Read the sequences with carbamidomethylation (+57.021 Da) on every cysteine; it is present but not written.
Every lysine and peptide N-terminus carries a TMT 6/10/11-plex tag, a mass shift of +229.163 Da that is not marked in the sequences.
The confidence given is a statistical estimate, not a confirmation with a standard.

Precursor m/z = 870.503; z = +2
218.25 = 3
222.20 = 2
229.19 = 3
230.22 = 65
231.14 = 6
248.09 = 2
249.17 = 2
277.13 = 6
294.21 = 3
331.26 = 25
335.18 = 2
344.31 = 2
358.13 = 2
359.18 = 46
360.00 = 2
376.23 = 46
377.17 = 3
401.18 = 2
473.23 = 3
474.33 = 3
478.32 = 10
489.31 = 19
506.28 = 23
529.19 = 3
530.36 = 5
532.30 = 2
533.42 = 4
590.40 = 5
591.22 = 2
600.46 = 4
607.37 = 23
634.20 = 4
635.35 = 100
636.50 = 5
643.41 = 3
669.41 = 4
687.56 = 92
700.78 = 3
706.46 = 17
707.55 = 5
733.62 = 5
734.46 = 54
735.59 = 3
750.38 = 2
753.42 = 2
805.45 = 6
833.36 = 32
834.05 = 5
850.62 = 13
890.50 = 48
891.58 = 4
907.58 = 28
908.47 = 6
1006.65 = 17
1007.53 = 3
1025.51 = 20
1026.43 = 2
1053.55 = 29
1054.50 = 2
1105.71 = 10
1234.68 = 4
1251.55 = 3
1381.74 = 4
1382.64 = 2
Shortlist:
1. EFEVVGYPTLK (99%)
Modifications: only the fixed ones | Explained intensity: 82% | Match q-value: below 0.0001 | Source protein: Protein disulfide-isomerase A2 (Pdia2, D3Z6P0)
Fragment ions:
- 331.26: a1
- 359.18: b1
- 360.00: b1 isotope
- 376.23: y1
- 377.17: y1 isotope
- 478.32: a2
- 489.31: y2
- 506.28: b2
- 590.40: y3
- 591.22: y3 isotope
- 607.37: a3
- 635.35: b3
- 636.50: b3 isotope
- 669.41: y4-H2O
- 687.56: y4
- 706.46: a4
- 734.46: b4
- 735.59: b4 isotope
- 805.45: a5
- 833.36: b5
- 850.62: y5
- 890.50: b6
- 891.58: b6 isotope
- 907.58: y6
- 908.47: y6 isotope
- 1006.65: y7
- 1007.53: y7 isotope
- 1025.51: a7
- 1053.55: b7
- 1054.50: b7 isotope
- 1105.71: y8
- 1251.55: b9
- 1381.74: y10
- 1382.64: y10 isotope

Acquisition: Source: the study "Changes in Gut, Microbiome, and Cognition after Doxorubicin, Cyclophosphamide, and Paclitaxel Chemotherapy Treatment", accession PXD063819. Species sampled: Mus musculus. The digestion used trypsin. The peptides were measured on Orbitrap Eclipse. Fragments were measured at unit resolution, so match them within 0.5 m/z.